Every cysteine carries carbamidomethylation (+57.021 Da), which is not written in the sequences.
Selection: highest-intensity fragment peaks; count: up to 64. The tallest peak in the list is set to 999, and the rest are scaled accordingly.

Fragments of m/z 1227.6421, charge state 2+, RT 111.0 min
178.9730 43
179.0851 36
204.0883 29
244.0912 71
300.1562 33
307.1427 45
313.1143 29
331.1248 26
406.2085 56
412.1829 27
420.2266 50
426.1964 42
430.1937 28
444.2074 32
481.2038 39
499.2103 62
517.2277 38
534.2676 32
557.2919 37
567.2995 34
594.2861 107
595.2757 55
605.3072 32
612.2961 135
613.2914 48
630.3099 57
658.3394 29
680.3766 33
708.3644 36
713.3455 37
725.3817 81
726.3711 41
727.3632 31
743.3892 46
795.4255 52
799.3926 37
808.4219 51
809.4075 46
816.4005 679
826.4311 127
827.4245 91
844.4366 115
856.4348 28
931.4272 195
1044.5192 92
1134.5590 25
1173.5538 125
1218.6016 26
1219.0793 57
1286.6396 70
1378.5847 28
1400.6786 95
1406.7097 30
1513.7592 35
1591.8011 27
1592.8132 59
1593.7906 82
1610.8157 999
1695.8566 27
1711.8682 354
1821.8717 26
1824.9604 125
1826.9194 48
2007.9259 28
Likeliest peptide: SVNESLLTPLNLEIDPNAQCVK 0.90
Mass error: +9.1 ppm | Cleavages seen: 16 of 21 | Measured neutral mass: 2453.270 Da | Cleavage: one end was not made by the enzyme
Peak assignments: 244.09 internal-NE, 313.11 internal-NES-H2O, 331.12 internal-NES, 406.21 y_3, 412.18 b_4-H2O, 430.19 b_4, 444.21 internal-NESL, 499.21 b_5-H2O, 517.23 b_5, 534.27 y_4, 605.31 y_5, 612.30 b_6-H2O, 613.29 b_6-NH3, 630.31 b_6, 725.38 b_7-H2O, 726.37 b_7-NH3, 743.39 b_7, 816.40 y_7, 826.43 b_8-H2O, 827.42 b_8-NH3, 844.44 b_8, 856.43 y_15^2, 931.43 y_8, 1044.52 y_9, 1134.56 y_20^2, 1173.55 y_10, 1286.64 y_11, 1400.68 y_12, 1513.76 y_13, 1592.81 y_14-H2O, 1593.79 y_14-NH3, 1610.82 y_14, 1711.87 y_15, 1824.96 y_16

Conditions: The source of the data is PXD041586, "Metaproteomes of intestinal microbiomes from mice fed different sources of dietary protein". Fecal pellets bead-beaten in SDT buffer, FASP with trypsin digestion; 600 ng peptides on 75 cm C18 EASY-Spray column, 140-min gradient, Q Exactive HF data-dependent acquisition; spectral counting. Recorded for this sample: strain: C57BL/6J; material: feces; treatment: 20% casein protein diet. Protease used: trypsin. MS/MS on Q Exactive HF, fragmentation by HCD.